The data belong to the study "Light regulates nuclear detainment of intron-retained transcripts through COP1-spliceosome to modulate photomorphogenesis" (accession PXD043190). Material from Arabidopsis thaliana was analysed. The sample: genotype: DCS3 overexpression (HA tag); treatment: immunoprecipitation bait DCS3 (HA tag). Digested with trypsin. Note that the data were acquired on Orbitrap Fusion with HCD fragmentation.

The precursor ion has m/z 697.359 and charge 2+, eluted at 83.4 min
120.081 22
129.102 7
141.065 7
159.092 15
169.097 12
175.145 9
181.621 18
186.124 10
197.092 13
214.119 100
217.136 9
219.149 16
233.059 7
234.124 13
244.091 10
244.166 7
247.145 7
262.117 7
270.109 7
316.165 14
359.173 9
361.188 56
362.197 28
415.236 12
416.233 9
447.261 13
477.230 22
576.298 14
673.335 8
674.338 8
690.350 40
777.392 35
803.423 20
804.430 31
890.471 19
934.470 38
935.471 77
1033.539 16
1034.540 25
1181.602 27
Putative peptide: VNFVMLNVDNTK
Confidence: near certain, 99%
Not ruled out: none
PTMs: none
Calculated mass: 1392.7071 Da
Matched intensity: 54%
Bond coverage: 8 of 11
Measured neutral mass: 1392.703 Da
Peak annotations:
m/z 120.081: immonium F
m/z 129.102: y1-H2O
m/z 186.124: a2
m/z 197.092: b2-NH3
m/z 214.119: b2
m/z 219.149: int(FV-CO)
m/z 234.124: int(NF-CO)
m/z 247.145: int(FV)
m/z 262.117: int(NF)
m/z 359.173: int(MLN)
m/z 361.188: b3
m/z 362.197: y3
m/z 477.230: y4
m/z 576.298: y5
m/z 690.350: y6
m/z 803.423: y7
m/z 934.470: y8
m/z 1033.539: y9